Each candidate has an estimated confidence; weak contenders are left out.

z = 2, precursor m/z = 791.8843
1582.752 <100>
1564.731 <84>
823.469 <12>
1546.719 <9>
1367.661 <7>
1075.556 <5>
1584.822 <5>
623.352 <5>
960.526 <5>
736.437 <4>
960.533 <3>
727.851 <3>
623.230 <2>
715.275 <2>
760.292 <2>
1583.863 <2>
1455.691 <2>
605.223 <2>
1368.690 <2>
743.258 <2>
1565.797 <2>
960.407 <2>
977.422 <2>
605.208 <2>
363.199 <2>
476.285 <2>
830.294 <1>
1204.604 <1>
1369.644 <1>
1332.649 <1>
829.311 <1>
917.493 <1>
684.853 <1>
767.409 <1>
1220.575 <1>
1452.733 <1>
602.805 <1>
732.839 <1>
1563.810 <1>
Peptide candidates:
1. QSYEDHSIFLSTR (80%)
2. QSYEDHSLFLSTR (15%)
The sequence fits with Ile and with Leu.
Observed mass: 1581.754 Da
Annotation under the best match: {"precursor+": 1582.752, "y7+": 823.469, "y11+": 1367.661, "y9+": 1075.556, "y5+": 623.352, "y8+": 960.526, "y6+": 736.437, "y12++": 727.851, "b5+": 623.230, "b6+": 760.292, "b5-H2O+": 605.223, "b6-NH3+": 743.258, "b8+": 960.407, "y3+": 363.199, "y4+": 476.285, "b7-NH3+": 830.294, "y10+": 1204.604, "b7-H2O+": 829.311, "b10+": 1220.575, "y10++": 602.805}

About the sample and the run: In terms of species, the sample is from Chryseobacterium nematophagum. Overnight culture supernatants were filtered and proteins precipitated with TCA, then digested with trypsin by FASP. Peptides were run by nanoLC on a C18 Aurora column coupled to a timsTOF HT in DDA-PASEF mode. Sample conditions: material: culture supernatant (secreted proteins); time: overnight culture; extract: TCA precipitation. Protein cleavage by trypsin. Spectra were acquired on timsTOF HT.